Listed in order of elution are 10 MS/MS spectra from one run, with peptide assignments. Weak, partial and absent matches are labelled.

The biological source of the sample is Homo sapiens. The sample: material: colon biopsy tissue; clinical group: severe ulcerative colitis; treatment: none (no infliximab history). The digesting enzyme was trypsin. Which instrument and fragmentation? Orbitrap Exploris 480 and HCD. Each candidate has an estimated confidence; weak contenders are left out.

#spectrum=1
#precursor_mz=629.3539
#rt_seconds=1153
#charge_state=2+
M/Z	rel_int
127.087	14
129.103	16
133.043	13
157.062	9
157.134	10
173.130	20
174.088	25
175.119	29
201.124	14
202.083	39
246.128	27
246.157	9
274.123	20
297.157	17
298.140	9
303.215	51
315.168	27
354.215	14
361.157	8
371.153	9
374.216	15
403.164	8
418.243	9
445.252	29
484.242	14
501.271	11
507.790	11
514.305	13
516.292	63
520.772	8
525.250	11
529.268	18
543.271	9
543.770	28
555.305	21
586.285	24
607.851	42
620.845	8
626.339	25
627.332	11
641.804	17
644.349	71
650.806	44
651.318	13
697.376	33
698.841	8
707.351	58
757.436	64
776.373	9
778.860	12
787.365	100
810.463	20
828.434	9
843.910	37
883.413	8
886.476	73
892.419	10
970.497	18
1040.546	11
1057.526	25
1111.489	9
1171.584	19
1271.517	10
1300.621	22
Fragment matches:
  175.119 y_1
  246.157 y_2
  374.216 y_3
  445.252 y_4
  516.292 y_5
  644.349 y_6
  757.436 y_7
  886.476 y_8
  201.124 b_2
  501.271 b_4
  1040.546 y_9-NH3
  354.215 b_3-H2O
  484.242 b_4-NH3
  173.130 a_2
  620.845 precursor-NH3++
Sequences that fit:
1) LSK(carb)ELQAAQAR | fairly confident, 90%
PTMs: carbamylation on K3
Share of listed intensity explained: 30%
Bonds covered: 9 of 10
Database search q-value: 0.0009

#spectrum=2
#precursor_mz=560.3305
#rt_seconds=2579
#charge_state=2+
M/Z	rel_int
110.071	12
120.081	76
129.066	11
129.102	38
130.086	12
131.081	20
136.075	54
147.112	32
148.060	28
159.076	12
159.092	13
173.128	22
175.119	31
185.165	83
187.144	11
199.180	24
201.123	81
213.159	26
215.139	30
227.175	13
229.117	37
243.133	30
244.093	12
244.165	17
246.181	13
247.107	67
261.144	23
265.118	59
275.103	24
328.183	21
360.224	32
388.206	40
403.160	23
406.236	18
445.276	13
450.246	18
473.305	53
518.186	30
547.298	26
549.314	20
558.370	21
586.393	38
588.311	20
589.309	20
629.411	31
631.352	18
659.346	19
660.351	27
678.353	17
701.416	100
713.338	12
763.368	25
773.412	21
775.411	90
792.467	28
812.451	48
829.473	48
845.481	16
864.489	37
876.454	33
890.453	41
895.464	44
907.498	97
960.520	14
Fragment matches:
  175.119 y_1
  558.370 y_4
  629.411 y_5
  792.467 y_6
  907.498 y_7
  213.159 b_2
  328.183 b_3
  185.165 a_2
  136.075 immonium Y
Sequences that fit:
1) VIDYAVK(carb)IR | fairly confident, 90%
PTMs: carbamylation on K7
Share of listed intensity explained: 19%
Bonds covered: 5 of 8
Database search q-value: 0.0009

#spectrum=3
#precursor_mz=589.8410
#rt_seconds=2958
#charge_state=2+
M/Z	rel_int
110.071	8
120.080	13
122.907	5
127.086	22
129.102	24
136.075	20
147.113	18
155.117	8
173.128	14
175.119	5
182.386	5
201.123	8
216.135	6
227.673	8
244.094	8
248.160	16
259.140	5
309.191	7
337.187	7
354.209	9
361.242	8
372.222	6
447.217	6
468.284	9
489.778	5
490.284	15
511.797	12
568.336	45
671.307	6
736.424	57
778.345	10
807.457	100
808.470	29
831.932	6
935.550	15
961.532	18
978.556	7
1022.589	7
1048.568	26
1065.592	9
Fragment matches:
  147.113 y_1
  248.160 y_2
  361.242 y_3
  490.284 y_4
  736.424 y_6
  807.457 y_7
  978.556 y_8
  489.778 y_8++
  1065.592 y_9
  201.123 b_2
  372.222 b_3
  129.102 y_1-H2O
  961.532 y_8-NH3
  1048.568 y_9-NH3
  354.209 b_3-H2O
  173.128 a_2
  259.140 SK(carb) internal
  120.080 immonium F
Sequences that fit:
1) LSK(carb)AFVELTK | fairly confident, 90%
PTMs: carbamylation on K3
Share of listed intensity explained: 59%
Bonds covered: 8 of 9
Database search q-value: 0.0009

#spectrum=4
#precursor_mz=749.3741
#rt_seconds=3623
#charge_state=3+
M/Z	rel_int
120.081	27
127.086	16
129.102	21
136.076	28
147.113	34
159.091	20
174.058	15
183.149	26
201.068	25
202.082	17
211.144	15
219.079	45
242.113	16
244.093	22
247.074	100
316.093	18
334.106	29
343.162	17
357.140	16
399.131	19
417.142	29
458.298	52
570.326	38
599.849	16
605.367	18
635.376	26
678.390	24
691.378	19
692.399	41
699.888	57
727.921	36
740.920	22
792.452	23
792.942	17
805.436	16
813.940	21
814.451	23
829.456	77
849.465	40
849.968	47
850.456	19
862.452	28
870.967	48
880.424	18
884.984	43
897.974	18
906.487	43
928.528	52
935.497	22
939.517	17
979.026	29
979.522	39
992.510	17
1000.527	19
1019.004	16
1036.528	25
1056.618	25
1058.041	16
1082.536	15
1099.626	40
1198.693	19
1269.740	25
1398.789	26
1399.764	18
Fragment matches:
  147.113 y_1
  458.298 y_4
  605.367 y_5
  692.399 y_6
  829.456 y_7
  928.528 y_8
  1099.626 y_9
  1198.693 y_10
  599.849 y_10++
  1269.740 y_11
  635.376 y_11++
  1398.789 y_12
  699.888 y_12++
  813.940 y_14++
  870.967 y_15++
  906.487 y_16++
  1000.527 y_18++
  1058.041 y_19++
  247.074 b_2
  334.106 b_3
  129.102 y_1-H2O
  691.378 y_12-NH3++
  740.920 y_13-NH3++
  805.436 y_14-NH3++
  862.452 y_15-NH3++
  897.974 y_16-NH3++
  316.093 b_3-H2O
  417.142 b_4-H2O
  219.079 a_2
  244.093 NE internal
  343.162 NEV internal
  120.081 immonium F
Sequences that fit:
1) MDSTANEVEAVK(carb)VHSFPTLK | fairly confident, 90%
PTMs: carbamylation on K12
Share of listed intensity explained: 58%
Bonds covered: 16 of 19
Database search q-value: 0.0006

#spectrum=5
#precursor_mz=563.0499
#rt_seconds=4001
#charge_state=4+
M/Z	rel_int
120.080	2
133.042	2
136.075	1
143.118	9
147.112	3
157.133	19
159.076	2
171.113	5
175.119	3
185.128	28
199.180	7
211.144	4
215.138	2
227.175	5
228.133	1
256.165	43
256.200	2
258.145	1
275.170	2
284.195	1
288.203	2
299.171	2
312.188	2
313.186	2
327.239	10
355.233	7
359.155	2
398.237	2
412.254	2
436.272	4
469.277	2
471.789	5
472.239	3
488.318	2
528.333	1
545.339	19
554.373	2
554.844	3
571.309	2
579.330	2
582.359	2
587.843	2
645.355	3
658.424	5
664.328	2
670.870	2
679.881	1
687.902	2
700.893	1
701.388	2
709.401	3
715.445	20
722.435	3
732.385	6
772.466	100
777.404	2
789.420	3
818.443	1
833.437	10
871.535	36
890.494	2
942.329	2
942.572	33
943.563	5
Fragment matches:
  175.119 y_1
  664.328 y_5
  777.404 y_6
  890.494 y_7
  587.843 y_9++
  709.401 y_12++
  789.420 y_13++
  159.076 b_2
  359.155 b_4
  472.239 b_5
  571.309 b_6
  579.330 y_9-NH3++
  700.893 y_12-NH3++
  133.042 immonium C(cam)
Sequences that fit:
1) TGAELVTC(cam)GSVLK(carb)LLNTHHR | tentative, 40%

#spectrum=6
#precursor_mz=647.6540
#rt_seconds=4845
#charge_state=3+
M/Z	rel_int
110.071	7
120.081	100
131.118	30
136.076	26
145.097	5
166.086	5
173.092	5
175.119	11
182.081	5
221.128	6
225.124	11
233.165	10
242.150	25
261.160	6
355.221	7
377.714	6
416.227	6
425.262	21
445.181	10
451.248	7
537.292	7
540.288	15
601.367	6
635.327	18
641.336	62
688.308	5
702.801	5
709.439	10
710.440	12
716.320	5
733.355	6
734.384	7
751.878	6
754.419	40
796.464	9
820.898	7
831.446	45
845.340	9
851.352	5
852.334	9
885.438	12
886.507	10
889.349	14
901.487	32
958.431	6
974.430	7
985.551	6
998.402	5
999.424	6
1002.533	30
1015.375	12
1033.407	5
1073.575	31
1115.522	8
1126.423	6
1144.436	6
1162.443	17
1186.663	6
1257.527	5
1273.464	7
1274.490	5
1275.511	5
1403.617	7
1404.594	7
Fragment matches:
  175.119 y_1
  709.439 y_6
  355.221 y_6++
  796.464 y_7
  173.092 b_2
  851.352 b_8
  1073.575 y_9-NH3
  537.292 y_9-NH3++
  145.097 a_2
  120.081 immonium F
Sequences that fit:
1) ATENDIANFFSPLNPIR, carrying a sodium ion in place of a proton (+21.982 Da) at an undetermined site | tentative, 40%

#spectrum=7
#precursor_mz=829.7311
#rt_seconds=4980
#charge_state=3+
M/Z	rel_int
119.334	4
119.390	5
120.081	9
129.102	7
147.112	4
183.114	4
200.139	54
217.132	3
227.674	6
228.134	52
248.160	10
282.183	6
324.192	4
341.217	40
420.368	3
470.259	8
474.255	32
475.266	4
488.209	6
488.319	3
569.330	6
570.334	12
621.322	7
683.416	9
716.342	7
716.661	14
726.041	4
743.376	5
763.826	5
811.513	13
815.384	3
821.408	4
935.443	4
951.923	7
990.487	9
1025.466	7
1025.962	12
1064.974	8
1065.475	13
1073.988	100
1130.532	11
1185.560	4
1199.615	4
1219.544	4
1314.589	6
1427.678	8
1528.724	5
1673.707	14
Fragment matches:
  147.112 y_1
  248.160 y_2
  474.255 y_4
  621.322 y_5
  821.408 y_7
  935.443 y_8
  1185.560 y_10
  1314.589 y_11
  1427.678 y_12
  1528.724 y_13
  951.923 y_16++
  1025.466 y_17++
  1073.988 y_18++
  1130.532 y_19++
  228.134 b_2
  341.217 b_3
  129.102 y_1-H2O
  1064.974 y_18-H2O++
  1065.475 y_18-NH3++
  324.192 b_3-NH3
  200.139 a_2
  120.081 immonium F
  1025.962 y_17++ 13C
Sequences that fit:
1) NLIPFDQMTIEDLNEAFPETK with a sodium ion in place of a proton (+21.982 Da); the site is not settled | fairly confident, 90%

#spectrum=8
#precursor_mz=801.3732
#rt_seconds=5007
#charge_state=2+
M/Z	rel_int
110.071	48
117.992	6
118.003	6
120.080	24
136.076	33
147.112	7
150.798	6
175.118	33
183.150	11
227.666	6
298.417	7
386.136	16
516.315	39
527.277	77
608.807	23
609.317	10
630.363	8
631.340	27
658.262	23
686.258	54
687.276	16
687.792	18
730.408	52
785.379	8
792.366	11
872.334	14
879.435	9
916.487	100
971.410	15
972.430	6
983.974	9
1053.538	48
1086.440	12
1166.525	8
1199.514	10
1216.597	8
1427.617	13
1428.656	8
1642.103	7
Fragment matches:
  175.118 y_1
  516.315 y_4
  631.340 y_5
  730.408 y_6
  916.487 y_7
  1053.538 y_8
  527.277 y_8++
  1216.597 y_9
  608.807 y_9++
  386.136 b_3
  686.258 b_5
  872.334 b_6
  971.410 b_7
  1086.440 b_8
  1199.514 b_9
  1427.617 b_11
  658.262 a_5
  792.366 precursor-H2O++
  110.071 immonium H
  136.076 immonium Y
Sequences that fit:
1) C(pyrocam)ELYHWVDLLDR | leaning, 70%

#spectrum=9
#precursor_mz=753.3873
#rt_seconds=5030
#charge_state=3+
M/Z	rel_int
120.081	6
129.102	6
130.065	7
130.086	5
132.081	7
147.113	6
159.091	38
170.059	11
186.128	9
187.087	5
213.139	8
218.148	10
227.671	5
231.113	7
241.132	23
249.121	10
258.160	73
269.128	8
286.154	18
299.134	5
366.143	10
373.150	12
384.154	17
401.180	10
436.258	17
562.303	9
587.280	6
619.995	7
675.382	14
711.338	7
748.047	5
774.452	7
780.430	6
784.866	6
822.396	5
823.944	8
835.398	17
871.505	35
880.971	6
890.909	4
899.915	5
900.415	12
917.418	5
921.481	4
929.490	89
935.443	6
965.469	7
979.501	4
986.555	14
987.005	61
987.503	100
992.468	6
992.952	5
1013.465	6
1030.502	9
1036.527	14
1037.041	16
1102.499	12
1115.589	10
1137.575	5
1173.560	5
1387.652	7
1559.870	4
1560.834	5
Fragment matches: none
Sequences that fit: no confident match

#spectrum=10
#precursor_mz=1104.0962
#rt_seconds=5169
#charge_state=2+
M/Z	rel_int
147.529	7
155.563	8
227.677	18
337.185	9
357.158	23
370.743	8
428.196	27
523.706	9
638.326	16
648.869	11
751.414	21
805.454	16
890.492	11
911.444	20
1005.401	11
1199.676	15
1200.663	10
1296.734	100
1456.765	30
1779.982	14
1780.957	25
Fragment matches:
  805.454 y_7
  1199.676 y_11
  1296.734 y_12
  648.869 y_12++
  1456.765 y_13
  1779.982 y_16
  890.492 y_16++
  357.158 b_3
  428.196 b_4
  638.326 b_6
  751.414 b_7
  911.444 b_8
Sequences that fit:
1) PVC(cam)APIIC(cam)PPPSIPTFATLR | fairly confident, 90%
PTMs: carbamidomethylation on C3 and carbamidomethylation on C8
Share of listed intensity explained: 74%
Bonds covered: 7 of 19
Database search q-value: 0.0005